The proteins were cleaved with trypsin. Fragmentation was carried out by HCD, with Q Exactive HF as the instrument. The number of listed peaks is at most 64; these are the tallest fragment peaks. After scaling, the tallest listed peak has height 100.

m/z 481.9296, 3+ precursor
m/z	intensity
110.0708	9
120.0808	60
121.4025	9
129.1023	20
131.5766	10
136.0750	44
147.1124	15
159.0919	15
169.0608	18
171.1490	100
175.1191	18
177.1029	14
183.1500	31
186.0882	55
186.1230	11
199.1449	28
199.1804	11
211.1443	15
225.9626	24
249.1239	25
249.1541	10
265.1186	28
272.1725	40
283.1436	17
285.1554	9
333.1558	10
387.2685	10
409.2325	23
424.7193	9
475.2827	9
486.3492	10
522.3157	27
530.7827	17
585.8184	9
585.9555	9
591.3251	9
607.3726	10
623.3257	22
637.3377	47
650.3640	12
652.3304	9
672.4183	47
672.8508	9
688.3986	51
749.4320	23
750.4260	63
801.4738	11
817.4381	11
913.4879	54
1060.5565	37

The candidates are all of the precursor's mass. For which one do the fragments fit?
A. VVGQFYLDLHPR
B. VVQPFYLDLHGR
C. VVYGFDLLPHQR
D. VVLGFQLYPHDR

A
Matched b and y ions by option: 12 for A, 4 for B, 5 for C and 4 for D.

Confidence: 0.99
Peak assignments: [(110.07, "Imm-H"), (120.08, "Imm-F"), (136.08, "Imm-Y"), (171.15, "a2"), (175.12, "y1"), (186.09, "int GQ"), (199.14, "b2"), (272.17, "y2"), (285.16, "int VGQ"), (333.16, "int GQF"), (409.23, "y3"), (522.32, "y4"), (530.78, "y8++"), (623.33, "y10++"), (637.34, "y5"), (672.85, "y11++"), (750.43, "y6"), (913.49, "y7"), (1060.56, "y8")]